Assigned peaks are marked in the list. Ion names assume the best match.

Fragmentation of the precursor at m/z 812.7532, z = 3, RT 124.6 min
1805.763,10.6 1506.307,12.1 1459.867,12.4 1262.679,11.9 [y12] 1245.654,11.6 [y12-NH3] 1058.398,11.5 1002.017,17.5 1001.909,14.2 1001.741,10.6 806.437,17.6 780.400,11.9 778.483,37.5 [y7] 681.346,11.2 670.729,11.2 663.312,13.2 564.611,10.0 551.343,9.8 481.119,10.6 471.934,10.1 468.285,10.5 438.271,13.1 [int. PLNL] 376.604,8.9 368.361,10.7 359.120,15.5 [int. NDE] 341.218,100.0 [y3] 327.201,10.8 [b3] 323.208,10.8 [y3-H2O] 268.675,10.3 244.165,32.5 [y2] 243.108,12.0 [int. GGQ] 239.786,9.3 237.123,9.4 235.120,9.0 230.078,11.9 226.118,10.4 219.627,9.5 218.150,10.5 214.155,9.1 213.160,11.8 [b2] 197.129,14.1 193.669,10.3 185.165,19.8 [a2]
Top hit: IVNDELTEIM[+15.9949]GGQNQPLNLPPK (90%)
Elemental formula: C105H174N28O36S
Error: +0.5 ppm
Share of listed intensity explained: 46%
Bonds covered: 6 of 21
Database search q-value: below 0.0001
From protein: Signal recognition particle protein (ffh, Q8KD87)
Location: 77-98
Species: Chlorobaculum tepidum
Observed mass: 2435.238 Da

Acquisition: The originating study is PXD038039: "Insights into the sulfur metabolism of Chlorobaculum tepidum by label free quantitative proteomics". Sample from Chlorobaculum tepidum TLS. Conditions of this sample: material: whole cell lysate; time: 20 hours post incubation. Cleavage enzyme: trypsin. Ion dissociation was performed by HCD.